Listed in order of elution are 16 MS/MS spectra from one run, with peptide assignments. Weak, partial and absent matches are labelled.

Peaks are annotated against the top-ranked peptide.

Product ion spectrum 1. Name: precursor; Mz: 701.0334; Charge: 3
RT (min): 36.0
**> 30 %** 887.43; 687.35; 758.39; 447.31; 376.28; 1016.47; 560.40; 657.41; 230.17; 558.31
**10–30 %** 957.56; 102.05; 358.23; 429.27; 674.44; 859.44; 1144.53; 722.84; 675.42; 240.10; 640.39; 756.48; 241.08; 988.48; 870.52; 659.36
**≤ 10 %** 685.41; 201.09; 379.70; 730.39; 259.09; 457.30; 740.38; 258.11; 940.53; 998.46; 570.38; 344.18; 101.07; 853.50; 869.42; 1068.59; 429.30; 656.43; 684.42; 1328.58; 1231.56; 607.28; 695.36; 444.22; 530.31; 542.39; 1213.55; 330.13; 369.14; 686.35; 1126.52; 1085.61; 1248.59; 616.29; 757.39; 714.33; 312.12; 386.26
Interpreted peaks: {"y1 +K(tmt)": 376.28, "y2 +A": 447.31, "y3 +L": 560.40, "y4 +N(-nh3)": 657.41, "y5 +V": 756.48, "y6 +N": 870.52, "y7 +S": 957.56, "y8 +Q": 1085.61, "b1 +(tmt)-Q": 358.23, "b2 +A": 429.27, "b3 +E": 558.31, "b4 +E": 687.35, "b5 +A": 758.39, "b6 +E": 887.43, "b7 +E": 1016.47, "b8 +Q": 1144.53, "b9 +S": 1231.56, "y2-H2O": 429.30, "y3-H2O": 542.39, "y4-NH3": 640.39, "y6-NH3": 853.50, "y7-NH3": 940.53, "y8-NH3": 1068.59, "b5-H2O": 740.38, "b6-H2O": 869.42, "b7-H2O": 998.46, "b8-H2O": 1126.52, "b9-H2O": 1213.55, "b10-NH3": 1328.58, "a3": 530.31, "a4": 659.36, "a5": 730.39, "a6": 859.44, "a7": 988.48, "parent-NH3^3": 695.36, "internal AE": 201.09, "internal EQ-H2O": 240.10, "internal EE-H2O": 241.08, "internal EQ": 258.11, "internal EE": 259.09, "internal AEE-H2O": 312.12, "internal AEE": 330.13, "Imm-Q": 101.07, "Imm-E": 102.05, "cleaved tag": 230.17}
First choice: (tmt)-QAEEAEEQSNVN(-nh3)LAK(tmt) (70%)

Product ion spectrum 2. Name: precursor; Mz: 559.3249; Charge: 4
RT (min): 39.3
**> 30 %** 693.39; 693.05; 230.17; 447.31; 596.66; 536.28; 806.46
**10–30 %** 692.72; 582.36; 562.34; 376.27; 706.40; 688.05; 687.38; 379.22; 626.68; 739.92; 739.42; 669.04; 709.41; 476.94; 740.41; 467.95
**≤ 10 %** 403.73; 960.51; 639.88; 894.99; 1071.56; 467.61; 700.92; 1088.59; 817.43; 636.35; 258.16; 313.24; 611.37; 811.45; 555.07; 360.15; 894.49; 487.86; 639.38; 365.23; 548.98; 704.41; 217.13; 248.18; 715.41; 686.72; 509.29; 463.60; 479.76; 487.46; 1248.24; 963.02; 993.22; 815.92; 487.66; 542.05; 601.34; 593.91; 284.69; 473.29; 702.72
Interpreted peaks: {"y1 +K(tmt)": 376.27, "y2 +A": 447.31, "y3 +D": 562.34, "y4 +F": 709.41, "y5 +P": 806.46, "y5^2": 403.73, "y6^2 +K(tmt)": 582.36, "y9^2 +AQN(deam)": 739.42, "b2^2 +(tmt)-ER": 258.16, "b4^2 +IE": 379.22, "b7 +AQN(deam)": 1071.56, "b7^2": 536.28, "b8^3 +K(tmt)": 476.94, "b9^3 +P": 509.29, "b11^2 +FD": 894.49, "b11^3": 596.66, "b3-NH3": 611.37, "b4-NH3": 740.41, "b5-NH3": 811.45, "b8-NH3^2": 706.40, "parent-NH3^4": 555.07, "internal PFD": 360.15, "internal N(deam)K(tmt)": 473.29, "cleaved tag": 230.17, "y9^2 iso1": 739.92, "b11^2 iso1": 894.99}
First choice: (tmt)-ERIEAQN(deam)K(tmt)PFDAK(tmt) (75%) / (tmt)-ERIEAQ(deam)NK(tmt)PFDAK(tmt) (20%)

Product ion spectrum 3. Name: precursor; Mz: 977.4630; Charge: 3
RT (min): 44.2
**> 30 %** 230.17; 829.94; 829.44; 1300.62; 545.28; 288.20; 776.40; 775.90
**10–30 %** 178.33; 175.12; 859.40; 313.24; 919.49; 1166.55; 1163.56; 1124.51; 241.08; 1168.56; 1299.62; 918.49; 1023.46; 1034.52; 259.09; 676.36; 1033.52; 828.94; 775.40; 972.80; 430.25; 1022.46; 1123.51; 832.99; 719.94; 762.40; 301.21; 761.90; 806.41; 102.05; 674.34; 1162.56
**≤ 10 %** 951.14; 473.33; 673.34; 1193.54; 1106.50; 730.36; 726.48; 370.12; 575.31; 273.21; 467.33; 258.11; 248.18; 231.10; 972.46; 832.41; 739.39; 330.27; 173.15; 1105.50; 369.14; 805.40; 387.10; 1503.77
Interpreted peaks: {"y1 +R": 175.12, "y2 +L": 288.20, "y5 +SAE": 575.31, "y6 +T": 676.36, "y7 +E": 805.40, "y8 +L": 918.49, "y9 +D": 1033.52, "y10 +E": 1162.56, "y11 +H": 1299.62, "y12^2 +K(tmt)": 828.94, "b1 +(tmt)-A": 301.21, "b2 +E": 430.25, "b3 +D": 545.28, "b4 +Q": 673.34, "b5 +G": 730.36, "b6 +Q(deam)": 859.40, "b7 +Y": 1022.46, "b8 +T": 1123.51, "b8-H2O": 1105.50, "a1": 273.21, "internal K(tmt)HED": 739.39, "Imm-E": 102.05, "cleaved tag": 230.17, "b4 iso1": 674.34, "y7 iso1": 806.41, "y12^2 iso1": 829.44, "y12^2 iso2": 829.94, "y8 iso1": 919.49, "b7 iso1": 1023.46, "y9 iso1": 1034.52, "b8-H2O iso1": 1106.50, "b8 iso1": 1124.51, "y10 iso1": 1163.56, "y11 iso1": 1300.62}
First choice: (tmt)-AEDQGQ(deam)YTC(mmts)K(tmt)HEDLETSAELR isolated at M+2 (90%)

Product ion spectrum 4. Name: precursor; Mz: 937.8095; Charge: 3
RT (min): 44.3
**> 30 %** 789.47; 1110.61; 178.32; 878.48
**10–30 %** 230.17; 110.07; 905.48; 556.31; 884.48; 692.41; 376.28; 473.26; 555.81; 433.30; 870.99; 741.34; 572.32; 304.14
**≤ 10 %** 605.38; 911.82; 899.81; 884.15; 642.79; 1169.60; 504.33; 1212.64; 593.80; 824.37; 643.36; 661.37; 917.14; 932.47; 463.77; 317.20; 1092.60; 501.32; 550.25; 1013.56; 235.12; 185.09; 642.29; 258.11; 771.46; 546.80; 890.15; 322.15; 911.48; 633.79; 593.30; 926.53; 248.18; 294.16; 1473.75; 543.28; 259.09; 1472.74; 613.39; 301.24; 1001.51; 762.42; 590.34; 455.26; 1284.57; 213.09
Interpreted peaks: {"y1 +K(tmt)": 376.28, "y2 +G": 433.30, "y3 +A": 504.33, "y4 +T": 605.38, "y5 +S": 692.41, "y6 +P": 789.47, "y7 +H": 926.53, "y7^2": 463.77, "y8 +S": 1013.56, "y9 +P": 1110.61, "y9^2": 555.81, "b1 +(tmt)-S": 317.20, "b4 +SSV": 590.34, "b5 +A": 661.37, "y6-H2O": 771.46, "y9-H2O": 1092.60, "y9-H2O^2": 546.80, "b3-H2O": 473.26, "b4-H2O": 572.32, "b5-H2O": 643.36, "b6-H2O": 824.37, "b8-H3PO4": 1001.51, "b22-H3PO4^2": 1169.60, "internal PS": 185.09, "internal HP": 235.12, "internal QQ(deam)": 258.11, "internal PSH-H2O": 304.14, "internal PSH": 322.15, "Imm-H": 110.07, "cleaved tag": 230.17}
First choice: (tmt)-SSSVAT(ph)QQ(deam)TTLSSIPSHPSTAGK(tmt) (30%) / (tmt)-SSS(ph)VATQQTTLSSIPSHPSTAGK(tmt) isolated at M+1 (20%) / (tmt)-SSSVAT(ph)Q(deam)QTTLSSIPSHPSTAGK(tmt) (15%) / (tmt)-SS(ph)SVATQQTTLSSIPSHPSTAGK(tmt) isolated at M+1 (10%)

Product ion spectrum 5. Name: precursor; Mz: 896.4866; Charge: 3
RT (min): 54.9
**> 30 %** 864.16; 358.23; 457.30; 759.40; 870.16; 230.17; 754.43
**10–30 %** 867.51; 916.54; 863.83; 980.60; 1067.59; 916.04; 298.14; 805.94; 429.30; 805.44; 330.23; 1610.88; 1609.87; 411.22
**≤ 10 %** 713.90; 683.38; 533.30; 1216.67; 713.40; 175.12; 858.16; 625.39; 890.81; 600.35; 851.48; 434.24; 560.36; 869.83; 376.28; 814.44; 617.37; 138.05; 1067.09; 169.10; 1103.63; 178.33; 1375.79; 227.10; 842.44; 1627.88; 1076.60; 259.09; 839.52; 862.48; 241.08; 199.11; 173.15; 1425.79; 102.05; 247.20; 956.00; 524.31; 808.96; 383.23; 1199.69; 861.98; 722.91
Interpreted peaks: {"y1 +R": 175.12, "y4 +TAS": 434.24, "y5 +V": 533.30, "y7 +PE": 759.40, "b1 +(tmt)-Q": 358.23, "b2 +V": 457.30, "b4 +PA": 625.39, "b5 +E": 754.43, "b6 +I": 867.51, "b7 +L": 980.60, "y8-H3PO4": 842.44, "y9-H3PO4": 1199.69, "y9-H3PO4^2": 600.35, "y11-H3PO4": 1425.79, "y11-H3PO4^2": 713.40, "y13-H3PO4": 1609.87, "y13-H3PO4^2": 805.44, "y14-H3PO4^2": 861.98, "y18-H3PO4^2": 1067.09, "b13-H3PO4^2": 916.04, "a1": 330.23, "a2": 429.30, "a6": 839.52, "parent-H3PO4^3": 863.83, "parent-NH3^3": 890.81, "internal PA": 169.10, "internal PQ(deam)-CO": 199.11, "internal PQ(deam)": 227.10, "internal PAE": 298.14, "internal PAEI": 411.22, "internal PAEIL": 524.31, "Imm-E": 102.05, "cleaved tag": 230.17, "y11-H3PO4^2 iso1": 713.90, "y13-H3PO4^2 iso1": 805.94, "y14-H3PO4^2 iso1": 862.48, "b13-H3PO4^2 iso1": 916.54, "y13-H3PO4 iso1": 1610.88}
First choice: (tmt)-QVPAEILPSPQ(deam)K(tmt)T(ph)PEVTASR (90%)

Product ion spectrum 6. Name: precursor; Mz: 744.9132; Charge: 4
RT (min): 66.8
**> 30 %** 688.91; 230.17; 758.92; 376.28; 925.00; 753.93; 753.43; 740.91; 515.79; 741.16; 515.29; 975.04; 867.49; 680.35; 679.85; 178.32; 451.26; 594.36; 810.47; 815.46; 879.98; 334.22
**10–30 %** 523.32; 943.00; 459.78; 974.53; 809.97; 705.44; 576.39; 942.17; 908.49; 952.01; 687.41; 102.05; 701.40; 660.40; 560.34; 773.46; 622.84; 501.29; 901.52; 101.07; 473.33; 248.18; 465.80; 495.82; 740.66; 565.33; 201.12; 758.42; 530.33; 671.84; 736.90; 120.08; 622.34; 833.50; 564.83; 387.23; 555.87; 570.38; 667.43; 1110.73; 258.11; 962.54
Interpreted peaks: {"y1 +K(tmt)": 376.28, "y4^2 +QEK(tmt)": 495.82, "y5^2 +E": 560.34, "y7^2 +SL": 660.40, "y8^2 +G": 688.91, "y9^2 +E": 753.43, "y10^2 +L": 809.97, "y11^2 +D": 867.49, "y12^2 +D": 925.00, "y13^2 +V": 974.53, "b4": 773.46, "b4^2": 387.23, "b5 +Q": 901.52, "b5^2": 451.26, "b6^2 +Q": 515.29, "b7^2 +V": 564.83, "b8^2 +D": 622.34, "b9^2 +D": 679.85, "parent-NH3^4": 740.66, "Imm-Q": 101.07, "Imm-E": 102.05, "cleaved tag": 230.17, "b6^2 iso1": 515.79, "b7^2 iso1": 565.33, "b8^2 iso1": 622.84, "b9^2 iso1": 680.35, "y9^2 iso1": 753.93, "y10^2 iso1": 810.47, "y13^2 iso1": 975.04}
First choice: (tmt)-TK(lac)LEQQVDDLEGSLEQEK(tmt)K(tmt) (60%)

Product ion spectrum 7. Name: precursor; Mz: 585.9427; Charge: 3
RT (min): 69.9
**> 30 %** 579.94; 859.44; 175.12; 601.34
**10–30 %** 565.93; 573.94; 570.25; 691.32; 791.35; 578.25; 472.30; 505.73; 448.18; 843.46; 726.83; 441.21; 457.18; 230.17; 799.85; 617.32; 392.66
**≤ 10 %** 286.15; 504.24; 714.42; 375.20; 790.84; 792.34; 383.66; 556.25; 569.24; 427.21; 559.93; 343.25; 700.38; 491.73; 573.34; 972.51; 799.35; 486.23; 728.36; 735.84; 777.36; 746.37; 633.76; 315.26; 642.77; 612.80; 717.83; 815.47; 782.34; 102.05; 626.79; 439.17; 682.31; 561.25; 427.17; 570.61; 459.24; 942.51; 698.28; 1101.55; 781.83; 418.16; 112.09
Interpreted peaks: no ion series assigned
First choice: not identified

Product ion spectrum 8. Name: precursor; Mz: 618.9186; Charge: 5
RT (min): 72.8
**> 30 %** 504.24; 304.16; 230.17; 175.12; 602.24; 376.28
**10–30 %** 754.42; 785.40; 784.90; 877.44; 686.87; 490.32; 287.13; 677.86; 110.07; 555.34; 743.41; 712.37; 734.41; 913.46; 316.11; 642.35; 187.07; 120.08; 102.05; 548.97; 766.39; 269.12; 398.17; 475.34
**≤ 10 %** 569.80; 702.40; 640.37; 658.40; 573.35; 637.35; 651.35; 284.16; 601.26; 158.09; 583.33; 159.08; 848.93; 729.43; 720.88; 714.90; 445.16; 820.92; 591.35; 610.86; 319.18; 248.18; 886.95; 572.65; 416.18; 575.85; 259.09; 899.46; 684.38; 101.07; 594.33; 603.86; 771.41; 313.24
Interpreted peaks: {"y1 +K(tmt)": 376.28, "y2 +N": 490.32, "y3 +M(ox)": 637.35, "y3^2": 319.18, "y4 +E": 766.39, "b3 +(tmt)-E(-h2o)LE": 583.33, "b4 +E": 712.37, "b11^2": 784.90, "b13^2 +AG": 848.93, "b14^2 +G": 877.44, "y3-CH4SO": 573.35, "y4-CH4SO": 702.40, "a4": 684.38, "Imm-Q": 101.07, "Imm-E": 102.05, "cleaved tag": 230.17, "b11^2 iso1": 785.40}
First choice: (tmt)-E(-h2o)LEEISERLEEAGGATSAQIEM(ox)NK(tmt) (20%) / (tmt)-ELE(-h2o)EISERLEEAGGATSAQIEM(ox)NK(tmt) (20%)

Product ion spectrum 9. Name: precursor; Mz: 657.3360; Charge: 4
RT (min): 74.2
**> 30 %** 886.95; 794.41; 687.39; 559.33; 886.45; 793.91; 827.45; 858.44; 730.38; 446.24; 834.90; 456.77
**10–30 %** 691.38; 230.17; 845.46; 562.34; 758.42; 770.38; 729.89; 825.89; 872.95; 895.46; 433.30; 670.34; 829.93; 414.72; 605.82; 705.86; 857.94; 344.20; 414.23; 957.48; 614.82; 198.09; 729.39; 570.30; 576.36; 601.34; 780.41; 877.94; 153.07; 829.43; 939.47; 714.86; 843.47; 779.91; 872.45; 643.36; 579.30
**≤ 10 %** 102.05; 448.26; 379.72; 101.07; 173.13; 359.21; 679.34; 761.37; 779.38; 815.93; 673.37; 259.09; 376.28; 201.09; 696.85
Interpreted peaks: {"y1 +K(tmt)": 376.28, "y2 +G": 433.30, "y3 +E": 562.34, "y4 +E": 691.38, "y5^2 +H": 414.72, "y6 +E": 957.48, "y8^2 +S(-h2o)L": 570.30, "y9^2 +A": 605.82, "y10^2 +E": 670.34, "y11^2 +A": 705.86, "y12^2 +E": 770.38, "y13^2 +E": 834.90, "b2 +(tmt)-SE": 446.24, "b3 +L": 559.33, "b4 +Q": 687.39, "b5 +A": 758.42, "b6 +S": 845.46, "y4-H2O": 673.37, "y6-H2O": 939.47, "y11-H2O^2": 696.85, "y12-H2O^2": 761.37, "y13-H2O^2": 825.89, "b6-H2O": 827.45, "internal EA": 201.09, "internal EE": 259.09, "Imm-Q": 101.07, "Imm-E": 102.05, "cleaved tag": 230.17}
First choice: (tmt)-SELQASLEEAEAS(-h2o)LEHEEGK(tmt) (35%) / (tmt)-SELQASLE(-h2o)EAEASLEHEEGK(tmt) (20%) / (tmt)-SELQASLEE(-h2o)AEASLEHEEGK(tmt) (15%) / (tmt)-SELQAS(-h2o)LEEAEASLEHEEGK(tmt) (10%)

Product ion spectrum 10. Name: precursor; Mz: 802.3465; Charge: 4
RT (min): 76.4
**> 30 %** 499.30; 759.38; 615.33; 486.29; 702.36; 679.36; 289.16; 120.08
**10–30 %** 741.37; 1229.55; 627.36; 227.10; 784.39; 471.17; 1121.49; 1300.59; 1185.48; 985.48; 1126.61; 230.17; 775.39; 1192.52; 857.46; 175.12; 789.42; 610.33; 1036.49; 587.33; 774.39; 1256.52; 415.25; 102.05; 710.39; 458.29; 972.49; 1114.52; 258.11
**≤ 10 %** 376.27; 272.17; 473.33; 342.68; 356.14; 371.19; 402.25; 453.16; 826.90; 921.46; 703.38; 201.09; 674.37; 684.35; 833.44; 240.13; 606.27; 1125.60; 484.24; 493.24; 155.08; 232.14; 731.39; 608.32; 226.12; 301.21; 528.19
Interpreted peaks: {"y1 +R": 175.12, "y2 +G": 232.14, "y3 +G": 289.16, "y4 +L": 402.25, "y5 +P": 499.30, "y6 +Q": 627.36, "y7 +M(ox)": 774.39, "y8 +F": 921.46, "y9 +N(deam)": 1036.49, "y10 +C(mmts)": 1185.48, "y11 +A": 1256.52, "b1 +(tmt)-A": 301.21, "b3 +GG": 415.25, "b4 +A": 486.29, "b5 +E": 615.33, "b6 +S": 702.36, "b7 +G": 759.38, "b9 +PE": 985.48, "b10 +E": 1114.52, "b11 +D": 1229.55, "b12 +A": 1300.59, "y6-NH3": 610.33, "y7-CH4SO": 710.39, "y8-CH4SO": 857.46, "y9-CH4SO": 972.49, "y10-CH4SO": 1121.49, "y11-CH4SO": 1192.52, "b6-H2O": 684.35, "b7-H2O": 741.37, "a4": 458.29, "a5": 587.33, "a6": 674.37, "a7": 731.39, "internal GP": 155.08, "internal AE": 201.09, "internal QP": 226.12, "internal PE": 227.10, "internal GAE": 258.11, "internal PEE": 356.14, "internal LGAE": 371.19, "internal PEED": 471.17, "Imm-E": 102.05, "Imm-F": 120.08, "cleaved tag": 230.17}
First choice: (tmt)-AGGAESGPEEDALS(ph)LGAEAC(mmts)N(deam)FM(ox)QPLGGR (90%)

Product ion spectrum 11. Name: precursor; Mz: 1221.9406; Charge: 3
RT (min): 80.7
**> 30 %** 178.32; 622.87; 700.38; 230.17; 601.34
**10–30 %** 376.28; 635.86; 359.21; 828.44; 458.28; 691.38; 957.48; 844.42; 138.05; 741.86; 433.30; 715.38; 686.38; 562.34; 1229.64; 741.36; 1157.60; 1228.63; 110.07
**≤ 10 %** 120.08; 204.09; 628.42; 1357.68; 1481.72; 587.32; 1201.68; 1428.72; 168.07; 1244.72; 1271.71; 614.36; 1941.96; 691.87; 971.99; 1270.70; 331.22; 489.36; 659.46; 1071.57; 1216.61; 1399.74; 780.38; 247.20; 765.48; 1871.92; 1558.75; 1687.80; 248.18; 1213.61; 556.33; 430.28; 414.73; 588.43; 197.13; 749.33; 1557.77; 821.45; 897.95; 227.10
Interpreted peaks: {"y1 +K(tmt)": 376.28, "y2 +G": 433.30, "y3 +E": 562.34, "y4 +E": 691.38, "y5 +H": 828.44, "y5^2": 414.73, "y6 +E": 957.48, "y8 +SL": 1157.60, "y9 +A": 1228.63, "y10 +E": 1357.68, "y11 +A": 1428.72, "y12 +E": 1557.77, "y16": 1941.96, "b1 +(tmt)-Q(deam)": 359.21, "b2 +V": 458.28, "b3 +E": 587.32, "b4 +Q": 715.38, "b5 +E": 844.42, "b6 +K(tmt)": 1201.68, "b6^2": 601.34, "a1": 331.22, "a2": 430.28, "Imm-H": 110.07, "cleaved tag": 230.17, "y9 iso1": 1229.64}
First choice: (tmt)-Q(deam)VEQEK(tmt)C(mmts)ELQAALEEAEASLEHEEGK(tmt) isolated at M+2 (90%)

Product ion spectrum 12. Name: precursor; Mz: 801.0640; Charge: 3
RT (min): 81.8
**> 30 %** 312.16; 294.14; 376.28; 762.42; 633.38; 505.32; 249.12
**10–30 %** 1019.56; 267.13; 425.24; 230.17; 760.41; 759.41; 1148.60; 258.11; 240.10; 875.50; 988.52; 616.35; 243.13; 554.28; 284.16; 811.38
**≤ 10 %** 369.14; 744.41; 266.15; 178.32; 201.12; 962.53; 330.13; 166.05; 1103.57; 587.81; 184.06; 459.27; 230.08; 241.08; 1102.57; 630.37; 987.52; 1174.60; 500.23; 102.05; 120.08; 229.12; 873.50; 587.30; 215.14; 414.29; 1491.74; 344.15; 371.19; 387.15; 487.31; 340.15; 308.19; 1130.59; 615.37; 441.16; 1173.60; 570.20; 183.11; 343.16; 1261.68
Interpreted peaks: {"y1 +K(tmt)": 376.28, "y2 +E": 505.32, "y3 +Q": 633.38, "y4 +E": 762.42, "y5 +L": 875.50, "y6 +S": 962.53, "y7 +G": 1019.56, "y8 +E": 1148.60, "y9 +L": 1261.68, "y11 +DD": 1491.74, "y2-H2O": 487.31, "y3-H2O": 615.37, "y3-NH3": 616.35, "y3-H2O^2": 308.19, "y4-H2O": 744.41, "y8-H2O": 1130.59, "internal DDL": 344.15, "internal EQE-H2O": 369.14, "internal LEQ": 371.19, "internal EQE": 387.15, "internal LEQE": 500.23, "Imm-E": 102.05, "cleaved tag": 230.17}
First choice: (tmt)-LEQQT(ph)DDLEGSLEQEK(tmt) isolated at M+1 (95%)

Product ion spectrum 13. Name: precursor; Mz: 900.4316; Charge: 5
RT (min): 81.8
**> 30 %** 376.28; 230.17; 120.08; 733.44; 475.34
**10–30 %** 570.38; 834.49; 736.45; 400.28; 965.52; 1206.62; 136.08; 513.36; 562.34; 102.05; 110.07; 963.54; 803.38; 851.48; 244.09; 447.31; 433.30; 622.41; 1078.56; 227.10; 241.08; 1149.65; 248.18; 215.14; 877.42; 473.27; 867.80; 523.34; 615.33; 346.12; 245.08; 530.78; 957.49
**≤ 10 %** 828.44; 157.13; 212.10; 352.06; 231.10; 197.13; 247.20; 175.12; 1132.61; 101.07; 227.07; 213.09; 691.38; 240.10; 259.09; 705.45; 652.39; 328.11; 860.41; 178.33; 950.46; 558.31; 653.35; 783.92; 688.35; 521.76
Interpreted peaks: {"y1 +K(tmt)": 376.28, "y2 +V": 475.34, "y3 +F": 622.41, "y4 +N": 736.45, "y5 +D": 851.48, "y6 +N": 965.52, "y8 +AL": 1149.65, "b2 +(tmt)-GI": 400.28, "b3 +L": 513.36, "b4 +G": 570.38, "b5 +Y": 733.44, "b6 +T": 834.49, "b7 +E": 963.54, "b8 +D": 1078.56, "b9 +Q": 1206.62, "a5": 705.45, "internal TE-H2O": 213.09, "internal ED-H2O": 227.07, "internal TE": 231.10, "internal DQ": 244.09, "internal ED": 245.08, "internal TED-H2O": 328.11, "internal TED": 346.12, "internal SC(mmts)D": 352.06, "Imm-Q": 101.07, "Imm-E": 102.05, "Imm-H": 110.07, "Imm-F": 120.08, "Imm-Y": 136.08, "cleaved tag": 230.17}
First choice: (tmt)-GILGYTEDQVVSC(mmts)DFNSNSHSSTFDAGAGIALNDNFVK(tmt) isolated at M+1 (60%) / (tmt)-GILGYTEDQVVSC(mmts)DFN(deam)SNSHSSTFDAGAGIALNDNFVK(tmt) (15%) / (tmt)-GILGYTEDQVVSC(mmts)DFNSN(deam)SHSSTFDAGAGIALNDNFVK(tmt) (15%)

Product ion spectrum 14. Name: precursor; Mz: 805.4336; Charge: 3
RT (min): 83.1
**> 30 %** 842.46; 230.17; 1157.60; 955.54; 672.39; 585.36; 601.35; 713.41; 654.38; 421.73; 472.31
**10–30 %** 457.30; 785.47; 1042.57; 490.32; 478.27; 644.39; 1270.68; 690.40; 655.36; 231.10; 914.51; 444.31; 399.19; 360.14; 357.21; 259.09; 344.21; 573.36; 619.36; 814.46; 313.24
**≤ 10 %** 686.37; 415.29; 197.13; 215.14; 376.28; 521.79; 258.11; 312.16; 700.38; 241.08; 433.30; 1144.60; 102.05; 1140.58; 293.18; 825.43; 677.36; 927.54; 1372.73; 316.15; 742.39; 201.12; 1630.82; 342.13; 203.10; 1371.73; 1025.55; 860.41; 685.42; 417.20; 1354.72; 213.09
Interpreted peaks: {"y1 +K(tmt)": 376.28, "y2 +G": 433.30, "y3 +G": 490.32, "y4 +E": 619.36, "y5 +A": 690.40, "y7 +Q(-nh3)I": 914.51, "y9 +TE": 1144.60, "b1 +(tmt)-N": 344.21, "b2 +L": 457.30, "b3 +Q": 585.36, "b4 +Q": 713.41, "b5 +E": 842.46, "b6 +I": 955.54, "b7 +S": 1042.57, "b8 +D": 1157.60, "b9 +L": 1270.68, "b10 +T": 1371.73, "y2-H2O": 415.29, "y3-H2O": 472.31, "y4-H2O": 601.35, "y5-H2O": 672.39, "y6-H2O": 785.47, "b5-NH3": 825.43, "b7-NH3": 1025.55, "b8-NH3": 1140.58, "a4": 685.42, "a5": 814.46, "a6": 927.54, "internal LT-H2O": 197.13, "internal IS": 201.12, "internal TE-CO": 203.10, "internal EQ(-nh3)-CO": 213.09, "internal LT": 215.14, "internal TE": 231.10, "internal EQ(-nh3)": 241.08, "internal QE": 258.11, "internal ISD": 316.15, "internal TEQ(-nh3)": 342.13, "internal SDLT": 417.20, "Imm-E": 102.05, "cleaved tag": 230.17, "b10 iso1": 1372.73}
First choice: (tmt)-NLQQEISDLTEQ(-nh3)IAEGGK(tmt) (70%)

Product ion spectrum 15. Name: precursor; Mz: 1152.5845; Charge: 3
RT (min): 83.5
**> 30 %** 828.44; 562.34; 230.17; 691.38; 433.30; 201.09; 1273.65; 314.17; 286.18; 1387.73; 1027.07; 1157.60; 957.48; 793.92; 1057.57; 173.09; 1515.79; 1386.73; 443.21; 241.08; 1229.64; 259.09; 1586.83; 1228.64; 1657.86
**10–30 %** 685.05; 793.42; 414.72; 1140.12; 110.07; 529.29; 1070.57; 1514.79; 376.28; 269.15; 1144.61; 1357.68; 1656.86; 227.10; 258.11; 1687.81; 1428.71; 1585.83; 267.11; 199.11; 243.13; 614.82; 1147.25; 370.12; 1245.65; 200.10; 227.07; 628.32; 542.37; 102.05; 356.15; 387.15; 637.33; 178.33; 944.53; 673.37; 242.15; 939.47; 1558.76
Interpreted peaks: {"y1 +K(tmt)": 376.28, "y2 +G": 433.30, "y3 +E": 562.34, "y4 +E": 691.38, "y5 +H": 828.44, "y5^2": 414.72, "y6 +E": 957.48, "y7 +L": 1070.57, "y8 +S": 1157.60, "y9 +A": 1228.64, "y9^2": 614.82, "y10 +E": 1357.68, "y11 +A": 1428.71, "b6": 1057.57, "b6^2": 529.29, "b7 +S": 1144.61, "b8 +E": 1273.65, "b8^2": 637.33, "b9 +L": 1386.73, "b10 +Q": 1514.79, "b11 +A": 1585.83, "b11^2": 793.42, "b12 +A": 1656.86, "y4-H2O": 673.37, "y6-H2O": 939.47, "b8-H2O^2": 628.32, "a8": 1245.65, "internal EA-CO": 173.09, "internal QA": 200.10, "internal EA": 201.09, "internal EE-H2O": 241.08, "internal LQ": 242.15, "internal IE": 243.13, "internal EQ": 258.11, "internal EE": 259.09, "internal EH": 267.11, "internal ALE": 314.17, "internal EQE": 387.15, "internal ALEE": 443.21, "Imm-E": 102.05, "Imm-H": 110.07, "cleaved tag": 230.17, "b11^2 iso1": 793.92, "y9 iso1": 1229.64, "b9 iso1": 1387.73, "b10 iso1": 1515.79, "b11 iso1": 1586.83, "b12 iso1": 1657.86}
First choice: (tmt)-QIEQEK(lac)SELQAALEEAEASLEHEEGK(tmt) (75%)

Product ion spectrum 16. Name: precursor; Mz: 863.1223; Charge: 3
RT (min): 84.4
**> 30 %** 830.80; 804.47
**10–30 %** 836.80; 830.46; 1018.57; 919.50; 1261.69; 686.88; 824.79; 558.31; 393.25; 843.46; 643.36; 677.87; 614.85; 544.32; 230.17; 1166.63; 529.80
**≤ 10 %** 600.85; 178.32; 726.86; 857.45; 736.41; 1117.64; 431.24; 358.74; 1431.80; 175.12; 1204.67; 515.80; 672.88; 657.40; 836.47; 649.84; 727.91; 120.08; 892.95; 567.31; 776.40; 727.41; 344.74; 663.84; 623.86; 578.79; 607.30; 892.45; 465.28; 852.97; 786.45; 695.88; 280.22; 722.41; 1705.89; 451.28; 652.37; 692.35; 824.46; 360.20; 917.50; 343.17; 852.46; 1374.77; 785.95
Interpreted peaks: {"y1 +R": 175.12, "y3 +NA": 360.20, "y4 +A": 431.24, "y5 +L": 544.32, "y6 +L": 657.40, "y7 +F": 804.47, "y8 +D": 919.50, "y9 +V": 1018.57, "y10 +V": 1117.64, "y11 +S": 1204.67, "y12 +G": 1261.69, "y13 +L": 1374.77, "y14 +G": 1431.80, "b2^2 +(tmt)-K(tmt)Q(deam)": 358.74, "b6^2": 578.79, "b7^2 +G": 607.30, "b8^2 +L": 663.84, "b9^2 +G": 692.35, "b13^2": 892.45, "y3-NH3": 343.17, "b3-H3PO4^2": 393.25, "b5-H3PO4^2": 465.28, "b6-H3PO4^2": 529.80, "b7-H3PO4^2": 558.31, "b8-H3PO4^2": 614.85, "b9-H3PO4^2": 643.36, "b10-H3PO4^2": 686.88, "b10-H2O^2": 726.86, "b11-H3PO4^2": 736.41, "b11-H2O^2": 776.40, "b12-H3PO4^2": 785.95, "b13-H3PO4^2": 843.46, "parent-H3PO4^3": 830.46, "parent-NH3^3": 857.45, "Imm-F": 120.08, "cleaved tag": 230.17, "b12-H3PO4^2 iso1": 786.45, "b13^2 iso1": 892.95}
First choice: (tmt)-K(tmt)Q(deam)S(ph)GSEGLGSVVDFLLANAR (90%)

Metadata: Sample source (organism): Mus musculus. Conditions of this sample: strain: C57BL/6J; material: quadriceps muscle; extract: TiO2 phosphopeptide enrichment (acetyl-lysine flow-through); sex: female; mixed groups: young, aged, aged + Corylin, pooled reference. The proteins underwent trypsin digestion. The experiment used Orbitrap Fusion Lumos as its mass spectrometer.